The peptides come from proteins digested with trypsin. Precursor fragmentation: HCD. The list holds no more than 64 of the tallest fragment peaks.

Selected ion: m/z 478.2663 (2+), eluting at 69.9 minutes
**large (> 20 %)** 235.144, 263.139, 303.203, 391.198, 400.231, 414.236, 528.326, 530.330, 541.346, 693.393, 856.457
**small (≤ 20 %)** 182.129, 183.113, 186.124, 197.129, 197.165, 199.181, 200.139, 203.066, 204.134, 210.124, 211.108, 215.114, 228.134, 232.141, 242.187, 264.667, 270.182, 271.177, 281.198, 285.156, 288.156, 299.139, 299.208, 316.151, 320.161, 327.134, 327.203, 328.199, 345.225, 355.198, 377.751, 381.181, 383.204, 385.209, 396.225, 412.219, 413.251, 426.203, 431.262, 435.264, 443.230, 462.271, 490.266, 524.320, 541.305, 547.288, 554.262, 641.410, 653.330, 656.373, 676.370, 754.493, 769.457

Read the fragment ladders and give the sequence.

The precursor at m/z 478.2663 with charge 2+ has a neutral mass of 954.518 Da.

y series from the C-terminal end, starting value H2O + H+ (19.018):
y2 204.134: +185.116 = perhaps G + K (order unknown)
y3 303.203: +99.069 = V
y4 431.262: +128.059 = Q
y5 530.330: +99.068 = V
y6 693.393: +163.063 = Y
y7 856.457: +163.064 = Y
Interval from the last y ion to the full peptide (MH+): 99.07 = V

Here is the b series, read from the N-terminus and starting from a proton (1.007):
b2 263.139: +262.132 = perhaps V + Y (order unknown)
b3 426.203: +163.064 = Y
b5 653.330: +227.127 = perhaps A + R, or L/I + N, or Q + V (order unknown)
How far from the last b ion to MH+ minus water? 284.18 = perhaps K + R (order unknown)

These singly charged ions give only part of the sequence: VYYVQV[185.116].

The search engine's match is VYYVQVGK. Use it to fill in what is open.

185.116 = GK (calculated 185.116)
Total: 954.517 Da calculated, 954.518 Da from the precursor.

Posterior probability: 99%
Fragment annotation:
| m/z | ion |
|---|---|
| 204.13 | y2 |
| 303.20 | y3 |
| 431.26 | y4 |
| 530.33 | y5 |
| 693.39 | y6 |
| 856.46 | y7 |
| 263.14 | b2 |
| 426.20 | b3 |
| 653.33 | b5 |
| 413.25 | y4-H2O |
| 414.24 | y4-NH3 |
| 676.37 | y6-NH3 |
| 235.14 | a2 |
| 200.14 | internal VQ-CO |
| 228.13 | internal VQ |
| 285.16 | internal QVG |
| 299.14 | internal YY-CO |
| 327.13 | internal YY |
| 327.20 | internal VQV |
| 391.20 | internal YVQ |
| 490.27 | internal YVQV |
| 554.26 | internal YYVQ |
Looks chimeric with: GKLDPVIGR, 2+, precursor 477.79. Ions: b2 186.12, y2 232.14, b3 299.21, y3 345.23, y5 541.35, y6 656.37, y7 769.46